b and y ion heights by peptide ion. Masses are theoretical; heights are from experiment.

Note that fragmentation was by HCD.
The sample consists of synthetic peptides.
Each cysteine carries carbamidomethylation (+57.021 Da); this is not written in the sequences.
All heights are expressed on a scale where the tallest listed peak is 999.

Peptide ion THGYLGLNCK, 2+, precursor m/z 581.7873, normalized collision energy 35
147.113	999	y1
239.114	812	b2
296.135	167	b3
307.143	297	y2
421.186	217	y3
459.199	195	b4
531.263	392	y9^2
572.283	233	b5
591.292	275	y5
629.304	158	b6
704.376	160	y6
867.439	201	y7
924.461	465	y8

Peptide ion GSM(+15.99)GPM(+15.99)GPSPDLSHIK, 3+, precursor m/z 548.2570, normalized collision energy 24
145.061	66	b2
147.113	36	y1
242.648	3	y4^2
260.197	31	y2
292.096	84	b3
299.190	29	y5^2
349.118	96	b4
397.256	21	y3
405.229	733	y7^2
446.170	12	b5
448.745	18	y8^2
484.288	85	y4
497.272	122	y9^2
525.783	274	y10^2
593.206	97	b6
597.372	88	y5
599.300	45	y11^2
647.827	375	y12^2
650.227	76	b7
676.337	999	y13^2
692.287	11	b14^2
712.399	95	y6
747.280	6	b8
748.829	10	b15^2
749.855	219	y14^2
809.452	458	y7
834.312	67	b9
896.484	72	y8
993.536	41	y9
1046.392	12	b11
1050.558	54	y10
1197.593	4	y11

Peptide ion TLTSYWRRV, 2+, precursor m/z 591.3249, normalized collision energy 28
215.139	999	b2
274.187	114	y2
316.187	270	b3
390.219	97	y5^2
433.735	179	y6^2
484.259	248	y7^2
532.785	629	b8^2
908.462	214	b7
967.511	271	y7

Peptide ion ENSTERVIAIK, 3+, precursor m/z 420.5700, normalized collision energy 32
147.113	999	y1
260.197	242	y2
331.234	357	y3
350.247	161	y6^2
414.769	436	y7^2
444.318	140	y4
465.293	312	y8^2
508.809	507	y9^2
543.386	28	y5
565.830	75	y10^2

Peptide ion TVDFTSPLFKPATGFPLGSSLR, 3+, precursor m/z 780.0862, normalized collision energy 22
175.119	6	y1
201.123	438	b2
316.150	223	b3
365.216	374	y7^2
375.235	6	y3
438.751	49	y8^2
462.267	15	y4
463.219	101	b4
467.261	3	y9^2
517.785	14	y10^2
519.289	70	y5
564.266	88	b5
568.803	6	b10^2
601.830	89	y12^2
632.373	34	y6
651.298	84	b6
652.848	11	b12^2
665.878	101	y13^2
703.372	22	b13^2
729.425	519	y7
731.882	47	b14^2
739.412	48	y14^2
748.351	4	b7
795.954	19	y15^2
805.417	120	b15^2
844.480	692	y16^2
853.943	13	b16^2
861.435	16	b8
876.494	36	y8
887.996	452	y17^2
910.485	12	b17^2
933.515	68	y9
938.520	398	y18^2
1008.504	36	b9
1012.054	172	y19^2
1034.563	36	y10
1069.568	999	y20^2
1105.600	13	y11
1119.102	5	y21^2
1136.599	16	b10
1202.653	73	y12
1304.688	13	b12
1330.748	6	y13
1405.736	7	b13
1609.826	44	b15

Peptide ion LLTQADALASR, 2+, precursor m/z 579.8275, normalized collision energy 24
175.119	54	y1
227.175	575	b2
262.151	86	y2
328.223	156	b3
333.188	152	y3
416.220	72	y8^2
446.272	94	y4
456.282	43	b4
466.743	999	y9^2
517.309	111	y5
523.285	176	y10^2
527.319	87	b5
632.336	353	y6
642.346	64	b6
703.373	582	y7
831.432	274	y8
932.480	678	y9

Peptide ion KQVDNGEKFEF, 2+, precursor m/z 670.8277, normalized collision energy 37
166.086	737	y1
257.161	532	b2
295.129	167	y2
356.229	516	b3
442.197	104	y3
471.256	432	b4
523.767	176	b9^2
570.292	552	y4
585.299	148	b5
588.288	109	b10^2
642.321	257	b6
699.335	45	y5
756.356	175	y6
771.363	999	b7
870.399	140	y7
899.458	453	b8
985.426	166	y8
1046.526	102	b9
1084.495	161	y9
1212.553	46	y10

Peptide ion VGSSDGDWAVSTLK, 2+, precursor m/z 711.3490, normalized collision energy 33
147.113	999	y1
157.097	582	b2
244.129	315	b3
260.197	568	y2
361.245	180	y3
448.277	981	y4
547.345	379	y5
618.382	539	y6
804.461	618	y7
919.488	238	y8
976.510	650	y9
1091.537	460	y10
1178.569	264	y11
1265.601	156	y12
1322.622	382	y13

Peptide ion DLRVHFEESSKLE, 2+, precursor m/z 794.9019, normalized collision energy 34
148.060	523	y1
229.118	233	b2
261.145	265	y2
384.711	155	b6^2
385.219	560	b3
389.239	168	y3
449.233	747	b7^2
484.288	138	b4
513.754	575	b8^2
557.270	144	b9^2
621.347	999	b5
664.833	104	b11^2
721.375	303	b12^2
737.388	100	y12^2
768.415	277	b6

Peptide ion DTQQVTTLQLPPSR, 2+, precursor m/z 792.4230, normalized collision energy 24
175.119	16	y1
345.140	29	b3
359.204	48	y3
456.257	999	y4
473.199	142	b4
569.341	162	y5
572.267	177	b5
620.356	9	y11^2
673.315	50	b6
684.386	28	y12^2
697.399	159	y6
774.363	65	b7
810.483	113	y7
887.447	84	b8
911.531	142	y8
1012.579	485	y9
1015.505	63	b9
1111.647	157	y10
1128.589	263	b10
1225.642	10	b11
1239.706	73	y11

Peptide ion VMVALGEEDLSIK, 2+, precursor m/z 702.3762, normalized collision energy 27
147.113	43	y1
231.116	604	b2
260.197	15	y2
330.185	281	b3
347.229	69	y3
401.222	237	b4
460.313	54	y4
502.269	88	y9^2
514.306	88	b5
537.787	21	y10^2
571.327	19	b6
587.322	89	y11^2
652.842	20	y12^2
700.370	14	b7
704.383	71	y6
833.425	139	y7
890.447	999	y8
944.439	7	b9
1003.531	464	y9
1074.568	616	y10
1173.636	437	y11
1304.677	26	y12

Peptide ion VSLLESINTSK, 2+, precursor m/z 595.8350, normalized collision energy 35
147.113	632	y1
187.108	510	b2
234.145	201	y2
300.192	164	b3
335.193	177	y3
449.235	426	y4
546.301	84	y10^2
562.320	179	y5
649.352	686	y6
778.394	999	y7
891.478	706	y8
1004.562	271	y9
1091.594	272	y10

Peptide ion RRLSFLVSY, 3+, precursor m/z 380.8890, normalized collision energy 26
157.108	5	b2^2
182.081	577	y1
257.166	11	b4^2
269.113	315	y2
330.701	127	b5^2
387.243	788	b6^2
436.777	999	b7^2
480.293	864	b8^2
660.394	21	b5
773.478	122	b6
872.547	12	b7